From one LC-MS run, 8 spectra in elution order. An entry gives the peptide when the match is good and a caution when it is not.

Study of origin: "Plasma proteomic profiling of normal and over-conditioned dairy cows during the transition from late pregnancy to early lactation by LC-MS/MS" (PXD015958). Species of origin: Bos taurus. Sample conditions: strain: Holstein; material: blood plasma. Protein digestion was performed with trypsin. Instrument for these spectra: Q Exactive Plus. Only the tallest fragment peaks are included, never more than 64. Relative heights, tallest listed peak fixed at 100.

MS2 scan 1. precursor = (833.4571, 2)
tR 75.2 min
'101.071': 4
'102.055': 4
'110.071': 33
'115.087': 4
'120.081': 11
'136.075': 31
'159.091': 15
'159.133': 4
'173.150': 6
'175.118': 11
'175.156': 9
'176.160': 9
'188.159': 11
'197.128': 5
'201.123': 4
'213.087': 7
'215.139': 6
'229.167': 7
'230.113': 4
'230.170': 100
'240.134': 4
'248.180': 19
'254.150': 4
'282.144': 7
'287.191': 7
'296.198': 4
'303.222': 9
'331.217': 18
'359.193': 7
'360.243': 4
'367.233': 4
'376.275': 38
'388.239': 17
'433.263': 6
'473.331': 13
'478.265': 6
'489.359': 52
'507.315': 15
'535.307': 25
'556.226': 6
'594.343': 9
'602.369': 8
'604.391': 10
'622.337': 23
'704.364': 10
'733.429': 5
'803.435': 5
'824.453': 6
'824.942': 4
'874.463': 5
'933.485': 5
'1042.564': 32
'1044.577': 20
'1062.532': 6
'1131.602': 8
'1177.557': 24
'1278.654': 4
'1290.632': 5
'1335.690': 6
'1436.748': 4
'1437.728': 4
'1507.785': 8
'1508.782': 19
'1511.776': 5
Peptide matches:
#1 [TMT6plex]-TGFSPDVEDLK[TMT6plex]	0.99
Modified residues: a TMT 6/10/11-plex tag on the N-terminus and a TMT 6/10/11-plex tag on K11
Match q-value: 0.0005
Protein's organism: Bos taurus
Specificity: one end was not made by the enzyme
Order not shown by the fragments: P5-V7
Matched peaks:
'101.071': 4 unknown
'102.055': 4 imm E
'110.071': 33 unknown
'115.087': 4 unknown
'120.081': 11 imm F
'136.075': 31 unknown
'159.091': 15 unknown
'159.133': 4 unknown
'173.150': 6 unknown
'175.118': 11 unknown
'175.156': 9 unknown
'176.160': 9 unknown
'188.159': 11 unknown
'197.128': 5 unknown
'201.123': 4 unknown
'213.087': 7 int PD
'215.139': 6 unknown
'229.167': 7 unknown
'230.113': 4 unknown
'230.170': 100 whole tag
'240.134': 4 unknown
'248.180': 19 unknown
'254.150': 4 unknown
'282.144': 7 unknown
'287.191': 7 unknown
'296.198': 4 unknown
'303.222': 9 a1
'331.217': 18 b1
'359.193': 7 unknown
'360.243': 4 a2
'367.233': 4 unknown
'376.275': 38 y1
'388.239': 17 b2
'433.263': 6 unknown
'473.331': 13 unknown
'478.265': 6 unknown
'489.359': 52 y2
'507.315': 15 a3
'535.307': 25 b3
'556.226': 6 int PDVED
'594.343': 9 a4
'602.369': 8 unknown
'604.391': 10 y3
'622.337': 23 b4
'704.364': 10 unknown
'733.429': 5 y4
'803.435': 5 unknown
'824.453': 6 p-H2O^2
'824.942': 4 p-NH3^2
'874.463': 5 unknown
'933.485': 5 b7
'1042.564': 32 unknown
'1044.577': 20 y7
'1062.532': 6 b8
'1131.602': 8 y8
'1177.557': 24 b9
'1278.654': 4 unknown
'1290.632': 5 b10
'1335.690': 6 y10
'1436.748': 4 unknown
'1437.728': 4 unknown
'1507.785': 8 unknown
'1508.782': 19 unknown
'1511.776': 5 unknown

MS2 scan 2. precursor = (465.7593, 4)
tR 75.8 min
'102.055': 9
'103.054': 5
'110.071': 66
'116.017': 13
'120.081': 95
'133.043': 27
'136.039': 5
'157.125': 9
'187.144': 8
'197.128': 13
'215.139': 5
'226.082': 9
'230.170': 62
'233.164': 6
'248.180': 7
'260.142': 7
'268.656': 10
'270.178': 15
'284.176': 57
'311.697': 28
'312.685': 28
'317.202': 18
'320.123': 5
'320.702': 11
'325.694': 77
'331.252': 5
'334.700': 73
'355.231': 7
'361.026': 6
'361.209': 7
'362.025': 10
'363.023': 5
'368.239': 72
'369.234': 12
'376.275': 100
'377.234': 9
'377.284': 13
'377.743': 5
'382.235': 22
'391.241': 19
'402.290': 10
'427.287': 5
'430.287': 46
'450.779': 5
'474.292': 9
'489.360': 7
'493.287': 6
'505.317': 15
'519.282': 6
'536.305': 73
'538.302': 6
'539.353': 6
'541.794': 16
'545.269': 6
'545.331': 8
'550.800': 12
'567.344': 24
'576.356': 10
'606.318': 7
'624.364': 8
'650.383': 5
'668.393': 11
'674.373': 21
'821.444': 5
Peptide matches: no confident match

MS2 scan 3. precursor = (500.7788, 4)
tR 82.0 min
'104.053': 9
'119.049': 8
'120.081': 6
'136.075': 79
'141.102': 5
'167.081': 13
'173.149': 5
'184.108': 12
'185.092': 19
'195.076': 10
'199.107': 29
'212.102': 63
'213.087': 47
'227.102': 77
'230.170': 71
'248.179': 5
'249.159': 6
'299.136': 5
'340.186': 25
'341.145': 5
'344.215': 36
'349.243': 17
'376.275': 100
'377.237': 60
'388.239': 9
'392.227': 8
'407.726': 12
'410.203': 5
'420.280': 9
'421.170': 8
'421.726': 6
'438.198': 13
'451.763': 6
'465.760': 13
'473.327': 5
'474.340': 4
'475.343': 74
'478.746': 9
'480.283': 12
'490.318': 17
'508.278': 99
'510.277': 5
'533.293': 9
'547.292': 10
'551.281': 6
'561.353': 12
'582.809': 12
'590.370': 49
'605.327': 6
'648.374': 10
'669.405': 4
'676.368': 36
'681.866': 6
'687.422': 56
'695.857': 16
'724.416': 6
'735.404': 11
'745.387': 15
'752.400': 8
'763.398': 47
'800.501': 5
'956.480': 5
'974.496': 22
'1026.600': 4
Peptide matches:
#1 [TMT6plex]-FMPASPNPELPDVK[TMT6plex]	0.99
Modified residues: a TMT 6/10/11-plex tag on the N-terminus and a TMT 6/10/11-plex tag on K14
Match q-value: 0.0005
Specificity: one end was not made by the enzyme
Order not shown by the fragments: P6-N7, P8-E9
Matched peaks:
'104.053': 9 imm M
'119.049': 8 unknown
'120.081': 6 imm F
'136.075': 79 unknown
'141.102': 5 unknown
'167.081': 13 int SP-H2O
'173.149': 5 unknown
'184.108': 12 int PN-CO
'185.092': 19 int SP
'195.076': 10 unknown
'199.107': 29 int PE-CO
'212.102': 63 int PN
'213.087': 47 int PD
'227.102': 77 int PE
'230.170': 71 whole tag
'248.179': 5 unknown
'249.159': 6 unknown
'299.136': 5 int SPN
'340.186': 25 int PEL
'341.145': 5 int NPE
'344.215': 36 y4^2
'349.243': 17 a1
'376.275': 100 y1
'377.237': 60 b1
'388.239': 9 unknown
'392.227': 8 unknown
'407.726': 12 unknown
'410.203': 5 unknown
'420.280': 9 unknown
'421.170': 8 unknown
'421.726': 6 unknown
'438.198': 13 int PNPE
'451.763': 6 unknown
'465.760': 13 unknown
'473.327': 5 unknown
'474.340': 4 unknown
'475.343': 74 y2
'478.746': 9 unknown
'480.283': 12 a2
'490.318': 17 unknown
'508.278': 99 b2
'510.277': 5 unknown
'533.293': 9 unknown
'547.292': 10 unknown
'551.281': 6 int PNPEL
'561.353': 12 unknown
'582.809': 12 unknown
'590.370': 49 y3
'605.327': 6 b3
'648.374': 10 a4
'669.405': 4 y4-H2O
'676.368': 36 b4
'681.866': 6 unknown
'687.422': 56 y4
'695.857': 16 unknown
'724.416': 6 unknown
'735.404': 11 a5
'745.387': 15 b5-H2O
'752.400': 8 unknown
'763.398': 47 b5
'800.501': 5 y5
'956.480': 5 b7-H2O
'974.496': 22 b7
'1026.600': 4 y7

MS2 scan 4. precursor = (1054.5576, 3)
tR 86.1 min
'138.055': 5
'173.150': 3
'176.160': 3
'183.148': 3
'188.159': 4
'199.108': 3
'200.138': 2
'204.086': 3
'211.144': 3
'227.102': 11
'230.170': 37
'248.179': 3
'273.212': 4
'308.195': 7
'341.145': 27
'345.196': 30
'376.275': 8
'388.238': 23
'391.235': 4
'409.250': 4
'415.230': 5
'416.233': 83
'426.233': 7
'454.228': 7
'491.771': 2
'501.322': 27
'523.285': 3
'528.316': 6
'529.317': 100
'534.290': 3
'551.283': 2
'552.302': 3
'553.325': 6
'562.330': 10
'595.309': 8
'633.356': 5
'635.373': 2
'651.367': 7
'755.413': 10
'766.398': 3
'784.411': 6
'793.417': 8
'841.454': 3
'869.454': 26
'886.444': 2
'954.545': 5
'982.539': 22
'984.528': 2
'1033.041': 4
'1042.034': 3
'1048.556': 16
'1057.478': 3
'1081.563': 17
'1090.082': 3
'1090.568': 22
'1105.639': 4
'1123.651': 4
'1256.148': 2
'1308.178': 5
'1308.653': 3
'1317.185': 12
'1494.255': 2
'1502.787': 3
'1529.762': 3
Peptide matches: not identified

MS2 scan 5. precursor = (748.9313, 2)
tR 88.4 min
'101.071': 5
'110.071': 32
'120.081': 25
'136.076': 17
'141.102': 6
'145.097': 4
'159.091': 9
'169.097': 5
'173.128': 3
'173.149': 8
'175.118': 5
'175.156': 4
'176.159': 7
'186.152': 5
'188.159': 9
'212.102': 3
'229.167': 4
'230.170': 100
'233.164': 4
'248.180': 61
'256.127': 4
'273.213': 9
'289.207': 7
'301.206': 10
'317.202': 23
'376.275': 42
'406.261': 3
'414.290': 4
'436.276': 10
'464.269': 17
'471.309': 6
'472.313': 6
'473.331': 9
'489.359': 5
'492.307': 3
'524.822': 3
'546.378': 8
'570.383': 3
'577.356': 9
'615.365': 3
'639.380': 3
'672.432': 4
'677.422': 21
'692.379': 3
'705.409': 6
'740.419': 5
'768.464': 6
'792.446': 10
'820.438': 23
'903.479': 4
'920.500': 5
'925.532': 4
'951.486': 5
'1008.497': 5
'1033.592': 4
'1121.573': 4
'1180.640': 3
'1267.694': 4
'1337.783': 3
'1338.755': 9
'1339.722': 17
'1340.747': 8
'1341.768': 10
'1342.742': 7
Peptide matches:
#1 [TMT6plex]-SFLQDMGLK[TMT6plex]	0.99
Modified residues: a TMT 6/10/11-plex tag on the N-terminus and a TMT 6/10/11-plex tag on K9
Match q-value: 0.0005
Protein's organism: Bos taurus
Specificity: one end was not made by the enzyme
Order not shown by the fragments: none
Matched peaks:
'101.071': 5 imm Q
'110.071': 32 unknown
'120.081': 25 imm F
'136.076': 17 unknown
'141.102': 6 unknown
'145.097': 4 unknown
'159.091': 9 unknown
'169.097': 5 unknown
'173.128': 3 unknown
'173.149': 8 unknown
'175.118': 5 unknown
'175.156': 4 unknown
'176.159': 7 unknown
'186.152': 5 unknown
'188.159': 9 unknown
'212.102': 3 unknown
'229.167': 4 unknown
'230.170': 100 whole tag
'233.164': 4 unknown
'248.180': 61 unknown
'256.127': 4 unknown
'273.213': 9 unknown
'289.207': 7 a1
'301.206': 10 unknown
'317.202': 23 b1
'376.275': 42 y1
'406.261': 3 unknown
'414.290': 4 unknown
'436.276': 10 a2
'464.269': 17 b2
'471.309': 6 unknown
'472.313': 6 unknown
'473.331': 9 unknown
'489.359': 5 y2
'492.307': 3 unknown
'524.822': 3 unknown
'546.378': 8 y3
'570.383': 3 unknown
'577.356': 9 b3
'615.365': 3 unknown
'639.380': 3 unknown
'672.432': 4 unknown
'677.422': 21 y4
'692.379': 3 unknown
'705.409': 6 b4
'740.419': 5 p-NH3^2
'768.464': 6 unknown
'792.446': 10 y5
'820.438': 23 b5
'903.479': 4 y6-NH3
'920.500': 5 y6
'925.532': 4 unknown
'951.486': 5 b6
'1008.497': 5 b7
'1033.592': 4 y7
'1121.573': 4 b8
'1180.640': 3 y8
'1267.694': 4 unknown
'1337.783': 3 unknown
'1338.755': 9 unknown
'1339.722': 17 unknown
'1340.747': 8 unknown
'1341.768': 10 unknown
'1342.742': 7 unknown

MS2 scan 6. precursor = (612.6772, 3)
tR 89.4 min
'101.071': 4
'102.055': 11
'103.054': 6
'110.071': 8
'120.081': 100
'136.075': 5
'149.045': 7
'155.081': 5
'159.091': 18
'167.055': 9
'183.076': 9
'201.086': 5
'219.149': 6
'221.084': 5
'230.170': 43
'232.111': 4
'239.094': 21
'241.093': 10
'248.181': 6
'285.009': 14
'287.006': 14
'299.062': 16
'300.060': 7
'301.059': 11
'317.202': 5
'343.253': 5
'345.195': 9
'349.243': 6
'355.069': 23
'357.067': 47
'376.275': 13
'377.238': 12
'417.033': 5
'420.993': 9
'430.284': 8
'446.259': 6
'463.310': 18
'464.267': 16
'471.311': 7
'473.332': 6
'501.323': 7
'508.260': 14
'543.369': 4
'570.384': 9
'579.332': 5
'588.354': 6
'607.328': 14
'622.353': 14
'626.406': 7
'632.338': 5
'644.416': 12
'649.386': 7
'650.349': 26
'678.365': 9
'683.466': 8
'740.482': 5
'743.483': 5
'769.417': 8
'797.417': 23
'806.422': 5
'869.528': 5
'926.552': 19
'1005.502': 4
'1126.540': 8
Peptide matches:
#1 [TMT6plex]-SILTVAEEDWSK[TMT6plex]	0.90
Modified residues: a TMT 6/10/11-plex tag on the N-terminus and a TMT 6/10/11-plex tag on K12
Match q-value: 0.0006
Specificity: one end was not made by the enzyme
Order not shown by the fragments: A6-D9
Matched peaks:
'101.071': 4 unknown
'102.055': 11 imm E
'103.054': 6 unknown
'110.071': 8 unknown
'120.081': 100 unknown
'136.075': 5 unknown
'149.045': 7 unknown
'155.081': 5 unknown
'159.091': 18 imm W
'167.055': 9 unknown
'183.076': 9 unknown
'201.086': 5 unknown
'219.149': 6 unknown
'221.084': 5 unknown
'230.170': 43 whole tag
'232.111': 4 unknown
'239.094': 21 unknown
'241.093': 10 unknown
'248.181': 6 unknown
'285.009': 14 unknown
'287.006': 14 unknown
'299.062': 16 unknown
'300.060': 7 unknown
'301.059': 11 unknown
'317.202': 5 b1
'343.253': 5 unknown
'345.195': 9 unknown
'349.243': 6 unknown
'355.069': 23 unknown
'357.067': 47 unknown
'376.275': 13 y1
'377.238': 12 unknown
'417.033': 5 unknown
'420.993': 9 unknown
'430.284': 8 b2
'446.259': 6 unknown
'463.310': 18 y2
'464.267': 16 unknown
'471.311': 7 unknown
'473.332': 6 unknown
'501.323': 7 unknown
'508.260': 14 unknown
'543.369': 4 b3
'570.384': 9 unknown
'579.332': 5 unknown
'588.354': 6 unknown
'607.328': 14 unknown
'622.353': 14 unknown
'626.406': 7 b4-H2O
'632.338': 5 unknown
'644.416': 12 b4
'649.386': 7 y3
'650.349': 26 unknown
'678.365': 9 unknown
'683.466': 8 unknown
'740.482': 5 unknown
'743.483': 5 b5
'769.417': 8 unknown
'797.417': 23 unknown
'806.422': 5 unknown
'869.528': 5 unknown
'926.552': 19 unknown
'1005.502': 4 unknown
'1126.540': 8 unknown

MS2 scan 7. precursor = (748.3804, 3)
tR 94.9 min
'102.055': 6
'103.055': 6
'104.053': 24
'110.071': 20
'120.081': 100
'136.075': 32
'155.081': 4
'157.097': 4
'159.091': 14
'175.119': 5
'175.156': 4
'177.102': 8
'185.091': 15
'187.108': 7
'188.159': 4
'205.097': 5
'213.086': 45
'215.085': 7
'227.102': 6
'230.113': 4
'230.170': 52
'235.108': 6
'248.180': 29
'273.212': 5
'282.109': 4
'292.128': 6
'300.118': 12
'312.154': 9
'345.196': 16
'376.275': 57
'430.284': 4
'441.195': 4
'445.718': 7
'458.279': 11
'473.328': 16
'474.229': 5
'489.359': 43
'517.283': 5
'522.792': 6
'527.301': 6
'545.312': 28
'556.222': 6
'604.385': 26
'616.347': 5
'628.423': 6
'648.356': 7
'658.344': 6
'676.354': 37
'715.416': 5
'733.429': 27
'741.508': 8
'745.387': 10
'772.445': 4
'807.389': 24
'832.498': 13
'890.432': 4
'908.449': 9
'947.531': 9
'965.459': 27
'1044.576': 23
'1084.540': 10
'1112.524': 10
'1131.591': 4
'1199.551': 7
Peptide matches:
#1 [TMT6plex]-DISMMTGFSPDVEDLK[TMT6plex]	0.99
Modified residues: a TMT 6/10/11-plex tag on the N-terminus and a TMT 6/10/11-plex tag on K16
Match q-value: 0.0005
Protein's organism: Bos taurus
Specificity: one end was not made by the enzyme
Order not shown by the fragments: none
Matched peaks:
'102.055': 6 imm E
'103.055': 6 unknown
'104.053': 24 imm M
'110.071': 20 unknown
'120.081': 100 imm F
'136.075': 32 unknown
'155.081': 4 unknown
'157.097': 4 int SP-CO
'159.091': 14 unknown
'175.119': 5 unknown
'175.156': 4 unknown
'177.102': 8 int GF-CO
'185.091': 15 int SP
'187.108': 7 unknown
'188.159': 4 unknown
'205.097': 5 int GF
'213.086': 45 int PD
'215.085': 7 unknown
'227.102': 6 unknown
'230.113': 4 unknown
'230.170': 52 whole tag
'235.108': 6 int FS
'248.180': 29 unknown
'273.212': 5 unknown
'282.109': 4 int SPD-H2O
'292.128': 6 int GFS
'300.118': 12 int SPD
'312.154': 9 int PDV
'345.196': 16 b1
'376.275': 57 y1
'430.284': 4 a2
'441.195': 4 int PDVE
'445.718': 7 unknown
'458.279': 11 b2
'473.328': 16 unknown
'474.229': 5 unknown
'489.359': 43 y2
'517.283': 5 unknown
'522.792': 6 y7^2
'527.301': 6 b3-H2O
'545.312': 28 b3
'556.222': 6 int PDVED
'604.385': 26 y3
'616.347': 5 unknown
'628.423': 6 unknown
'648.356': 7 a4
'658.344': 6 b4-H2O
'676.354': 37 b4
'715.416': 5 y4-H2O
'733.429': 27 y4
'741.508': 8 unknown
'745.387': 10 unknown
'772.445': 4 unknown
'807.389': 24 b5
'832.498': 13 y5
'890.432': 4 b6-H2O
'908.449': 9 b6
'947.531': 9 y6
'965.459': 27 b7
'1044.576': 23 y7
'1084.540': 10 a8
'1112.524': 10 b8
'1131.591': 4 y8
'1199.551': 7 b9

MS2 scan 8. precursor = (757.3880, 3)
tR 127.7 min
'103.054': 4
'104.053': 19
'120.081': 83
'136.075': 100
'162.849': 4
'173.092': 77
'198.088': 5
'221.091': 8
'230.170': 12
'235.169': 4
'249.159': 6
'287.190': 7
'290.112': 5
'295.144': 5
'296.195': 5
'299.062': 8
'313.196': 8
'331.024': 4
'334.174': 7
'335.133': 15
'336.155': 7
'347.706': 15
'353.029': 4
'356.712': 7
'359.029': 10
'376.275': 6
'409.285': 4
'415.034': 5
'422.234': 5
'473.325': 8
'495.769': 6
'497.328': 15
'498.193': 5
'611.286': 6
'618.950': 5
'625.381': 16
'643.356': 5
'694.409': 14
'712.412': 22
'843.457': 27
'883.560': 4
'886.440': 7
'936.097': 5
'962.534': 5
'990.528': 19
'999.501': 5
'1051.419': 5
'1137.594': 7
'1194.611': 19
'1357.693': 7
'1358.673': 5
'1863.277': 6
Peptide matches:
#1 [TMT6plex]-GPIQSMFFGYLLYGNYP[Oxidation]G as its M+1 isotope	0.65
Matched peaks:
'103.054': 4 unknown
'104.053': 19 imm M
'120.081': 83 imm F
'136.075': 100 imm Y
'162.849': 4 unknown
'173.092': 77 unknown
'198.088': 5 unknown
'221.091': 8 int GY
'230.170': 12 whole tag
'235.169': 4 unknown
'249.159': 6 unknown
'287.190': 7 b1
'290.112': 5 unknown
'295.144': 5 int FF
'296.195': 5 unknown
'299.062': 8 unknown
'313.196': 8 unknown
'331.024': 4 unknown
'334.174': 7 int GYL
'335.133': 15 int YGN
'336.155': 7 unknown
'347.706': 15 unknown
'353.029': 4 unknown
'356.712': 7 unknown
'359.029': 10 unknown
'376.275': 6 unknown
'409.285': 4 unknown
'415.034': 5 unknown
'422.234': 5 unknown
'473.325': 8 unknown
'495.769': 6 unknown
'497.328': 15 b3
'498.193': 5 int YGNY
'611.286': 6 unknown
'618.950': 5 unknown
'625.381': 16 b4
'643.356': 5 unknown
'694.409': 14 b5-H2O
'712.412': 22 b5
'843.457': 27 b6
'883.560': 4 unknown
'886.440': 7 unknown
'936.097': 5 unknown
'962.534': 5 a7
'990.528': 19 b7
'999.501': 5 unknown
'1051.419': 5 unknown
'1137.594': 7 b8
'1194.611': 19 b9
'1357.693': 7 b10
'1358.673': 5 unknown
'1863.277': 6 unknown